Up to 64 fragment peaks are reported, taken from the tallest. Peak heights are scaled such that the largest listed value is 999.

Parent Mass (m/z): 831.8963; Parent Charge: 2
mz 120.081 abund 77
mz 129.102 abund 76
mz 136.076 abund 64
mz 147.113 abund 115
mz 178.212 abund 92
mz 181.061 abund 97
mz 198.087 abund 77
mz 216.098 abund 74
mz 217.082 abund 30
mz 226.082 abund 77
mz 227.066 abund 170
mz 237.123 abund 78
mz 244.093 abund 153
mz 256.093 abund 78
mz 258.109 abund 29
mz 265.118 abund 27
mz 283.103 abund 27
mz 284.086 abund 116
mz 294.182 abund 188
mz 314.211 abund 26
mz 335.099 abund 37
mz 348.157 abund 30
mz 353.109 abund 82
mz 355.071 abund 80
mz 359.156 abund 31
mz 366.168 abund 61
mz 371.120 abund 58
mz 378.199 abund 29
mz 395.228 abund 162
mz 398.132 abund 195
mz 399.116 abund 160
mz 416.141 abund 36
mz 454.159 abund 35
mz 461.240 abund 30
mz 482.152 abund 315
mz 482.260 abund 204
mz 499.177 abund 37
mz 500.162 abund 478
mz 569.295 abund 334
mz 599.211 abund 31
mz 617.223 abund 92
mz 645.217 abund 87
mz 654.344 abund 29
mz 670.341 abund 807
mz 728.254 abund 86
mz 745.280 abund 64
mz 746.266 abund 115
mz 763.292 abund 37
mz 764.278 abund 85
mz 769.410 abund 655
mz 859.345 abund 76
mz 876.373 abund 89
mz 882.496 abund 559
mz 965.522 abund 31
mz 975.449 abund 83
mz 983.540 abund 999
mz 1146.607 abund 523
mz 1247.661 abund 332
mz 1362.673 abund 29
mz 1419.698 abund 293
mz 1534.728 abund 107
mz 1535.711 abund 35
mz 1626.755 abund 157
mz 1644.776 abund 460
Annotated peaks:
y9 983.540
y6 670.341
y7 769.410
y8 882.496
y10 1146.607
b5-NH3 500.162
y5 569.295
y11 1247.661
y13 1419.698
y4 482.260
b4-H2O 398.132
y2 294.182
b2-NH3 227.066
y3 395.228
b4-NH3 399.116
b2 244.093
b3-NH3 284.086
y1 147.113
y14 1534.728
b8-H2O 876.373
b7-NH3 764.278
b9-H2O 975.449
TY-CO internal 237.123
F immonium 120.081
b2-H2O 226.082
y1-H2O 129.102
a2 216.098
Y immonium 136.076
TYT internal 366.168
b7-H2O 763.292
b5-H2O 499.177
b4 416.141
y9-H2O 965.522
DT internal 217.082
TYT-H2O internal 348.157
y12 1362.673
y3-NH3 378.199
TY internal 265.118
b3-H2O 283.103
Suggested sequence: QDGDTYTLVTSSTFK, almost certain
Modifications: none
Molecular formula: C72H111N17O28
Precursor mass error: -0.2 ppm
Cleavages seen: 14 of 14
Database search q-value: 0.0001
Protein match: Fatty acid-binding protein, muscle (LOC113493519, A0A7E5VGA5)
Position in protein: 44-58
Organism: Trichoplusia ni
Observed mass: 1661.778 Da
Order taken from the database: none

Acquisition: Organisms in this study: Spodoptera frugiperda and Trichoplusia ni. Recorded for this sample: strain: High Five; material: cells; extract: tryptic peptides, high pH reversed-phase prefractionated; method: MaxQuant Andromeda peak list, HCD FTMS. Digested with trypsin. Fragment m/z values are singly charged equivalents where a charge could be assigned, and as recorded otherwise.